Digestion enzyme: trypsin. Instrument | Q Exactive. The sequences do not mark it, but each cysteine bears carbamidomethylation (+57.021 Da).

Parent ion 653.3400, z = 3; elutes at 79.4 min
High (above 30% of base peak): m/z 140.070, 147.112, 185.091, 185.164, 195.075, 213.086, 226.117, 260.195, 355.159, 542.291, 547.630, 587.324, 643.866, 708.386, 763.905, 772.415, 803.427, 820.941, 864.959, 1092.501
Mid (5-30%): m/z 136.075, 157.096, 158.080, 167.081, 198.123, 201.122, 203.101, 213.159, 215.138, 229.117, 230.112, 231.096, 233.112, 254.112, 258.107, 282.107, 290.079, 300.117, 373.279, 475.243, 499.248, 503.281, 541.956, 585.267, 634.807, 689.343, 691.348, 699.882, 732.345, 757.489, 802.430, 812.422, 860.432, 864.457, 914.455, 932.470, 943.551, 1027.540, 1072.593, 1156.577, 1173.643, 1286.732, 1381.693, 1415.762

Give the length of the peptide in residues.
A total of 17 residues.

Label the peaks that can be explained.
147.112 -> y1 +K | 260.195 -> y2 +L | 373.279 -> y3 +L | 757.489 -> y6 +REV | 943.551 -> y8 +AD | 1072.593 -> y9 +E | 1173.643 -> y10 +T | 587.324 -> y10^2+ | 1286.732 -> y11 +L | 643.866 -> y11^2+ | 1415.762 -> y12 +E | 708.386 -> y12^2+ | 772.415 -> y13^2+ +Q | 820.941 -> y14^2+ +P | 547.630 -> y14^3+ | 864.457 -> y15^2+ +S | 231.096 -> b2 +ET | 763.905 -> y13-17^2+ | 812.422 -> y14-17^2+ | 213.086 -> b2-18 | 300.117 -> b3-18 | 203.101 -> a2 | 157.096 -> internal-SP-28 | 167.081 -> internal-SP-18 | 185.091 -> internal-SP | 198.123 -> internal-PQ-28 | 201.122 -> internal-EV-28 | 215.138 -> internal-LT | 226.117 -> internal-PQ | 229.117 -> internal-EV | 230.112 -> internal-QE-28 | 258.107 -> internal-QE | 355.159 -> internal-PQE | 864.959 -> y15^2+ iso1

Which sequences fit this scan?
ETSPQELTEADREVLLK
Estimated confidence: 0.99
Alternatives: none
Likely co-fragmented peptide: VLCELADLQDK/2 at m/z 652.33, with 213.159 -> b2 | 503.281 -> y4 | 689.343 -> y6 | 802.430 -> y7 | 914.455 -> b8